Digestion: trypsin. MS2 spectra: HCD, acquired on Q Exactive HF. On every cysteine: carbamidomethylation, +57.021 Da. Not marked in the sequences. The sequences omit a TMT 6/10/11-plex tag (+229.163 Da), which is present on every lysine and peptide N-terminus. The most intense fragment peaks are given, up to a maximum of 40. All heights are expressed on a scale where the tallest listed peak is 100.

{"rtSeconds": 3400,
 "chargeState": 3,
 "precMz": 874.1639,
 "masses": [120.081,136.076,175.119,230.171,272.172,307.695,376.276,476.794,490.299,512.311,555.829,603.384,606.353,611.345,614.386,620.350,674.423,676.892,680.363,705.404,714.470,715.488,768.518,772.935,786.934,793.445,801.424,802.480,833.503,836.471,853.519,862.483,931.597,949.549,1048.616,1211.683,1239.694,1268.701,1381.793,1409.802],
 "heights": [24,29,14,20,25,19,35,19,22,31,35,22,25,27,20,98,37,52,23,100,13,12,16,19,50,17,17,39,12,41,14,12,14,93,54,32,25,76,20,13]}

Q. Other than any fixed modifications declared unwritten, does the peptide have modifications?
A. No, there is none to report.

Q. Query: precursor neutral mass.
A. Using (m/z − 1.00728) × 3, the mass is 2619.470 Da.

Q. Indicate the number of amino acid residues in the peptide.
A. 22 residues long.

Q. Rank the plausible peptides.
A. LRDPAAVASELGYVFQAITLTR
Assignment confidence: high, 99%
Next best: none

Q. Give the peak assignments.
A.
- b12^2, 705.404
- b10^2, 620.350
- y8, 949.549
- y11, 1268.701
- y9, 1048.616
- b11^2, 676.892
- b13^2, 786.934
- b14^2, 836.471
- y7, 802.480
- y6, 674.423
- b9^2, 555.829
- y10, 1211.683
- b8^2, 512.311
- imm(Y), 136.076
- b10-H2O^2, 611.345
- b10, 1239.694
- imm(F), 120.081
- y5, 603.384
- y4, 490.299
- y12, 1381.793
- b3, 614.386
- tag ion, 230.171
- b3^2, 307.695
- b7^2, 476.794
- y1, 175.119
- b6, 853.519
- b12, 1409.802

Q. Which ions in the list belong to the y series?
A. y1, y4, y5, y6, y7, y8, y9, y10, y11 and y12.

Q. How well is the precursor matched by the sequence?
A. The expected m/z is 874.1602, making the error +4.2 ppm.

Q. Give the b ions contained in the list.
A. b3, b6, b7, b8, b9, b10, b11, b12, b13 and b14.